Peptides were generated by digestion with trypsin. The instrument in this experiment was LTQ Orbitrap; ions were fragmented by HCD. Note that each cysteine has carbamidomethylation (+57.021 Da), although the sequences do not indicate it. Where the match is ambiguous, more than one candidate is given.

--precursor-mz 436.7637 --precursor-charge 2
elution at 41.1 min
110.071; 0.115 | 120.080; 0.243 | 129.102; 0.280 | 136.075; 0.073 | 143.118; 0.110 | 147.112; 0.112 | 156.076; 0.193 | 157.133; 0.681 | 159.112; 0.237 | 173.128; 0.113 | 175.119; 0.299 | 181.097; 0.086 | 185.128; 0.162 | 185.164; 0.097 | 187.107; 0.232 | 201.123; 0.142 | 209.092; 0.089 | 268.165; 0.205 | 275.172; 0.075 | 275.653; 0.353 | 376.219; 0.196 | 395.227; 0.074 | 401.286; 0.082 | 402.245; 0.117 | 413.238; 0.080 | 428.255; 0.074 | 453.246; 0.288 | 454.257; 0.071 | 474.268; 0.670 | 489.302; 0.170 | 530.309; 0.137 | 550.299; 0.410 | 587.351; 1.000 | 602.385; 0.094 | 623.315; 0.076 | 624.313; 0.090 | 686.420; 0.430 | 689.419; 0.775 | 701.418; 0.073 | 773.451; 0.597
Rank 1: VSVLGLER
Confidence: high
Mods: none
Calculated monoisotopic mass: 871.5127 Da
Precursor error: +0.1 ppm
Matched intensity: 41%
Peaks accounted for: 159.112: a2; 175.119: y1; 187.107: b2; 268.165: b3-H2O; 413.238: int LGLE; 428.255: parent-NH3^2; 474.268: y4; 587.351: y5; 686.420: y6; 773.451: y7